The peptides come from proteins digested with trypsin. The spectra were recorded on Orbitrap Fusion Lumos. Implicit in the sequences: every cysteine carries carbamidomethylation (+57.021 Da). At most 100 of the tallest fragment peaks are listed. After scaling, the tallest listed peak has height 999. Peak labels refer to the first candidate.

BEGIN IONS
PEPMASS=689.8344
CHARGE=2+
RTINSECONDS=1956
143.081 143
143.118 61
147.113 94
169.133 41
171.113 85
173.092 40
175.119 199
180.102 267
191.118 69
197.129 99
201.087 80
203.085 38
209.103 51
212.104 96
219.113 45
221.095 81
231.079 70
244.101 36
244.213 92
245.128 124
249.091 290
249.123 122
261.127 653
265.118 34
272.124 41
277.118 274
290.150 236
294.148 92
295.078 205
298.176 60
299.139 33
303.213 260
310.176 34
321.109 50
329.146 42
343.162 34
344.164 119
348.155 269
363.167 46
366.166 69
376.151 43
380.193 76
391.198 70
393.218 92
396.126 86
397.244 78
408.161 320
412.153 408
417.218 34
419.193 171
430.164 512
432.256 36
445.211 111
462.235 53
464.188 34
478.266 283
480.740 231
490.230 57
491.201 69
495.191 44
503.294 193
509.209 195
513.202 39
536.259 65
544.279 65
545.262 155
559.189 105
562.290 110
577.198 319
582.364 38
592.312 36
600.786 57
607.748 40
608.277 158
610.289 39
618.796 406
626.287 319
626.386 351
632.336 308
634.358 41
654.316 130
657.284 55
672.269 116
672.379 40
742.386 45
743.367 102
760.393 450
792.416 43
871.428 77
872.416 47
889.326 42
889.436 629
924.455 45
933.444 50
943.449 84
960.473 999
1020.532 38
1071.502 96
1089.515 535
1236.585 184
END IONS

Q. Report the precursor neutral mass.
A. Computed: 1377.654 Da. Method: (m/z − 1.00728) × 2.

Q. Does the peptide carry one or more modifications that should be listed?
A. None to report.

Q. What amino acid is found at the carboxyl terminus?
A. Arginine, symbol R.

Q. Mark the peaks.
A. 175.119 (y1 +R); 303.213 (y2 +K); 432.256 (y3 +E); 503.294 (y4 +A); 632.336 (y5 +E); 760.393 (y6 +Q); 889.436 (y7 +E); 960.473 (y8 +A); 480.740 (y8^2); 1089.515 (y9 +E); 545.262 (y9^2); 1236.585 (y10 +F); 618.796 (y10^2); 654.316 (y11^2 +A); 143.081 (b2 +AA); 290.150 (b3 +F); 419.193 (b4 +E); 490.230 (b5 +A); 742.386 (y6-H2O); 743.367 (y6-NH3); 871.428 (y7-H2O); 872.416 (y7-NH3); 943.449 (y8-NH3); 1071.502 (y9-H2O); 536.259 (y9-H2O^2); 391.198 (a4); 462.235 (a5); 173.092 (int(EA-CO)); 191.118 (int(AF-CO)); 201.087 (int(EA)); 219.113 (int(AF)); 249.123 (int(FE-CO)); 277.118 (int(FE)); 329.146 (int(AEQ)); 348.155 (int(AFE))

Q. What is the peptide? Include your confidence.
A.
1. AAFEAEQEAEKR, high, 99%